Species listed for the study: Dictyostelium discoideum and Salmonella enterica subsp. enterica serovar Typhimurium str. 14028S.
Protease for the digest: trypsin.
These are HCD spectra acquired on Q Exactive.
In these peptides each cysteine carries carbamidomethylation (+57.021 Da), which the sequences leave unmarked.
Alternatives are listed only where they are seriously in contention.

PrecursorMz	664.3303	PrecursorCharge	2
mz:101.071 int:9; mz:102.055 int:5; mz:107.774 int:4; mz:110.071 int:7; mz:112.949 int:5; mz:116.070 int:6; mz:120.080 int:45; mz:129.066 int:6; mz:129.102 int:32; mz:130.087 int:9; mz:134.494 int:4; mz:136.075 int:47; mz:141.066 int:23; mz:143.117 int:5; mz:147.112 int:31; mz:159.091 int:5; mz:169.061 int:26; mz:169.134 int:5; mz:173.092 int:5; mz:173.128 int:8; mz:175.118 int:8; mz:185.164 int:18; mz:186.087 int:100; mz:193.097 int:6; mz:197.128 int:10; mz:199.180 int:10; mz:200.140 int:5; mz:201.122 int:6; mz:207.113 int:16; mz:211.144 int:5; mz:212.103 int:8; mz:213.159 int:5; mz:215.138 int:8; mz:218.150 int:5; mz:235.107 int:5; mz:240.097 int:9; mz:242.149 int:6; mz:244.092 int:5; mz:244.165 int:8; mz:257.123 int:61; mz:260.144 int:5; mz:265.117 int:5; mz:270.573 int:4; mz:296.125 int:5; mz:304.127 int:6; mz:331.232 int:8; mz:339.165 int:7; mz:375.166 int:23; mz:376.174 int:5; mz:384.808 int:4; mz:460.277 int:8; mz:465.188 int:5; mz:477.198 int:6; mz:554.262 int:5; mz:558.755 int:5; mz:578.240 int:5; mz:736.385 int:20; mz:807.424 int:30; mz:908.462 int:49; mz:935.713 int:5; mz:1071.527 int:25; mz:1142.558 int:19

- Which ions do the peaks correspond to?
  102.055 (imm(E)); 120.080 (imm(F)); 129.102 (y1-H2O+); 130.087 (y1-NH3+); 136.075 (imm(Y)); 147.112 (y1+); 169.061 (b2-NH3+); 173.092 (int TA); 186.087 (b2+); 200.140 (y2-H2O+); 201.122 (y2-NH3+); 207.113 (int AY-CO); 218.150 (y2+); 235.107 (int AY); 240.097 (b3-NH3+); 257.123 (b3+); 265.117 (int YT); 331.232 (y3+); 460.277 (y4+); 477.198 (int AFEE); 736.385 (y6+); 807.424 (y7+); 908.462 (y8+); 1071.527 (y9+); 1142.558 (y10+)

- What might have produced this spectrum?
  ANAYTAFEELAK
Est. probability: 99%

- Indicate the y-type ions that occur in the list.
  y1, y2, y3, y4, y6, y7, y8, y9 and y10.

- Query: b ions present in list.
  b2 and b3.

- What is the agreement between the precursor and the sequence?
  The calculated m/z is 664.3301, so the error is +0.4 ppm.